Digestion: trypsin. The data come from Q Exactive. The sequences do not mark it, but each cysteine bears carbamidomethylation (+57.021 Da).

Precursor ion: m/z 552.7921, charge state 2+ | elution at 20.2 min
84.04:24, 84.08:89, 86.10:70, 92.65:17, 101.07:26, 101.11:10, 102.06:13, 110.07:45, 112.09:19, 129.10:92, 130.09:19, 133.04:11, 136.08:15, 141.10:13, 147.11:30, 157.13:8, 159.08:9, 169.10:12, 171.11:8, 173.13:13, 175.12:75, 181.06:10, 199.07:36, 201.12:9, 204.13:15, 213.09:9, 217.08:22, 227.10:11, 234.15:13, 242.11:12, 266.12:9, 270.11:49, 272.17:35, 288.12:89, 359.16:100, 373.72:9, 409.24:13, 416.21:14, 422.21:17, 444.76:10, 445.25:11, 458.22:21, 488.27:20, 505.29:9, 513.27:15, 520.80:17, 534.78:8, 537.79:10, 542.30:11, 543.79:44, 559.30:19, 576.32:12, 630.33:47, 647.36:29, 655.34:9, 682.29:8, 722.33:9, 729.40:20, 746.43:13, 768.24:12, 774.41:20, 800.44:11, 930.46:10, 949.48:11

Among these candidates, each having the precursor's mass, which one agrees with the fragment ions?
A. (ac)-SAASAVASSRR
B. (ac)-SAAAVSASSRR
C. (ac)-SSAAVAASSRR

Pick C, (ac)-SSAAVAASSRR. Matched b and y fragment ions: 8 for A, 5 for B and 14 for C.

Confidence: 99%
Fragment matches: [(359.16, "b4"), (288.12, "b3"), (175.12, "y1"), (270.11, "b3-H2O"), (630.33, "y6-NH3"), (543.79, "precursor-H2O(2+)"), (199.07, "b2-H2O"), (647.36, "y6"), (217.08, "b2"), (458.22, "b5"), (488.27, "y10(2+)"), (729.40, "y7-NH3"), (112.09, "immonium R-NH3"), (559.30, "y5-NH3"), (102.06, "a1"), (409.24, "y8(2+)"), (746.43, "y7"), (576.32, "y5"), (445.25, "y9(2+) iso1"), (800.44, "y8-NH3"), (444.76, "y9(2+)"), (930.46, "b10"), (159.08, "int SA"), (505.29, "y4"), (373.72, "y7(2+)"), (171.11, "int AV")]